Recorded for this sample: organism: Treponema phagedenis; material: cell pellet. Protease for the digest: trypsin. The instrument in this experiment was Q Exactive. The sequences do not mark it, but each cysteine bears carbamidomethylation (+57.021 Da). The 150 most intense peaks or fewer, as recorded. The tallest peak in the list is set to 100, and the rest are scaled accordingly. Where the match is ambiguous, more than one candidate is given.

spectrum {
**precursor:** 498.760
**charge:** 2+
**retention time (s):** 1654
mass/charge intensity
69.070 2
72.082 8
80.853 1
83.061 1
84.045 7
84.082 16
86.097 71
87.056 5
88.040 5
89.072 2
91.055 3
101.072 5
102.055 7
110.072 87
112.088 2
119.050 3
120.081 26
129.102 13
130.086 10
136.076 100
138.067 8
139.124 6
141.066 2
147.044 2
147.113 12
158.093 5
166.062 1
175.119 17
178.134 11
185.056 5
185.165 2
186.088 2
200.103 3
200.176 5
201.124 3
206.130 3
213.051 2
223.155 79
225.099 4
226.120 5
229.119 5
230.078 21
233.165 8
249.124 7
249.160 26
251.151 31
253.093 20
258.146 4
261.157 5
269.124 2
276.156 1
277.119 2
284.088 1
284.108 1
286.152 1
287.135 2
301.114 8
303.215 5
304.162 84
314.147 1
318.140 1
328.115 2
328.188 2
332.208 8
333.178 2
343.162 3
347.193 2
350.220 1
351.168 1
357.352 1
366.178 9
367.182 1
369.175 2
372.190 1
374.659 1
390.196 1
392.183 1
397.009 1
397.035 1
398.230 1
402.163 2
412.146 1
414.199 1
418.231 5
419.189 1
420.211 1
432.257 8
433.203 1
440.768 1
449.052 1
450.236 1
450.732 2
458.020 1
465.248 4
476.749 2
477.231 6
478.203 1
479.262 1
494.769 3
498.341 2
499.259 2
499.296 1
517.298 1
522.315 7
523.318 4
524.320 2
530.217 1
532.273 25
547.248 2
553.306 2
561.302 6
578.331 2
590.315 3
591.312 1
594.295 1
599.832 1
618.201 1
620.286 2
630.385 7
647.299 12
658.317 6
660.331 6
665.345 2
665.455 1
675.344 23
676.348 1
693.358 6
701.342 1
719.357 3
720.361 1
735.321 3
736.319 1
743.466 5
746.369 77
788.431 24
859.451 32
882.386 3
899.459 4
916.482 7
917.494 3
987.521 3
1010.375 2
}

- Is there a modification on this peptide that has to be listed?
  No, nothing to report.

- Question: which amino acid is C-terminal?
  Arginine (R)

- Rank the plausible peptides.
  {"HIVDIDER": "confident, 99%"}

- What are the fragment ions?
  72.082: V immonium
84.045: E-H2O immonium
86.097: L/I immonium
88.040: D immonium
102.055: E immonium
110.072: H immonium
112.088: R-NH3 immonium
158.093: y1-NH3+
175.119: y1+
201.124: internal-DI-CO
223.155: a2+
229.119: internal-DI
251.151: b2+
286.152: y2-H2O+
287.135: y2-NH3+
304.162: y2+
328.188: internal-IVD
332.208: b3-H2O+
350.220: b3+
402.163: y3-NH3+
419.189: y3+
465.248: b4+
532.273: y4+
578.331: b5+
647.299: y5+
675.344: b6-H2O+
676.348: b6-H2O+ isotope
693.358: b6+
746.369: y6+
859.451: y7+
Probable co-eluting peptide: DHLLVAAEK [z=2] - y1+ 147.113, b2+ 253.093, y2+ 276.156, y3+ 347.193, b3+ 366.178, y4+ 418.231, b4+ 479.262, y5+ 517.298, y6+ 630.385, y7+ 743.466